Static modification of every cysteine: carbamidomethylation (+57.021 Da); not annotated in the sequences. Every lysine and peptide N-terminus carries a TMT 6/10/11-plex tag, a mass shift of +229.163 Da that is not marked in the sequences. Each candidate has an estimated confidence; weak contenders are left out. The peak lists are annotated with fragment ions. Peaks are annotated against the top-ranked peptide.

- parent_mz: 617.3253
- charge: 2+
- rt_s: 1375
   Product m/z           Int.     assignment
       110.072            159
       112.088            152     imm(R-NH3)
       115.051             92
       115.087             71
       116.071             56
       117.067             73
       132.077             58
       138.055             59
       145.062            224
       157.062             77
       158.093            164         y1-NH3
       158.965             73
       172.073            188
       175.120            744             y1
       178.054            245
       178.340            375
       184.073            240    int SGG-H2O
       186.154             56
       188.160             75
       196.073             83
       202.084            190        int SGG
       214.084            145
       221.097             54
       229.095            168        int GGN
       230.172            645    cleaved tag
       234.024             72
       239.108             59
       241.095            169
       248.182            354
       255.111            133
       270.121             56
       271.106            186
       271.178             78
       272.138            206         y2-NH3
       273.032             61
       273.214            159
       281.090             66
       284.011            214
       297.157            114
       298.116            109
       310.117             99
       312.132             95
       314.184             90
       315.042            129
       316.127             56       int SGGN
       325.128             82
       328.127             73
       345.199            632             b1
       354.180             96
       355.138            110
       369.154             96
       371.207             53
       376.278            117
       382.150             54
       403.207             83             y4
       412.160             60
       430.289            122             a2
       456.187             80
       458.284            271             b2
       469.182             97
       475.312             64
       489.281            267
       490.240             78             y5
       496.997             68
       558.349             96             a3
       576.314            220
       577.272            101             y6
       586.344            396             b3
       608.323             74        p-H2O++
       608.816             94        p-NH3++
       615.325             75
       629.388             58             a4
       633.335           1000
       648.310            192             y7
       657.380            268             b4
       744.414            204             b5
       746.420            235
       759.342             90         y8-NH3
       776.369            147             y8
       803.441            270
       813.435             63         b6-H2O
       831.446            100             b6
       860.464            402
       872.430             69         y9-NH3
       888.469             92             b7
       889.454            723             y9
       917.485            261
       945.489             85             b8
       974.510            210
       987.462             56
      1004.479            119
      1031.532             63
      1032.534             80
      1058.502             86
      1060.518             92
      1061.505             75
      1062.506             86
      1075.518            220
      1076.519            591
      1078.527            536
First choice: DLQASSGGNR
Chance of being right: 0.99
Other possibilities: nothing close
Elemental formula: C46[13C]4H85N16[15N]O19
Calculated monoisotopic mass: 1232.6312 Da
Error: +3.9 ppm
Share of listed intensity explained: 39%
Bond coverage: 9 of 9
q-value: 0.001
Protein match: Extracellular sulfatase Sulf-1 (SULF1, Q8IWU6)
Location: 586-595
Species: Homo sapiens
Order not fixed by the main ion series: none

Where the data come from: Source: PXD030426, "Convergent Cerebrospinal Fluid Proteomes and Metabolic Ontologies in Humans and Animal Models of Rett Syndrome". Species in the dataset: Homo sapiens and Rattus norvegicus. Enzymatic digestion was performed using trypsin. MS instrument: Orbitrap Fusion Lumos | fragmentation: HCD.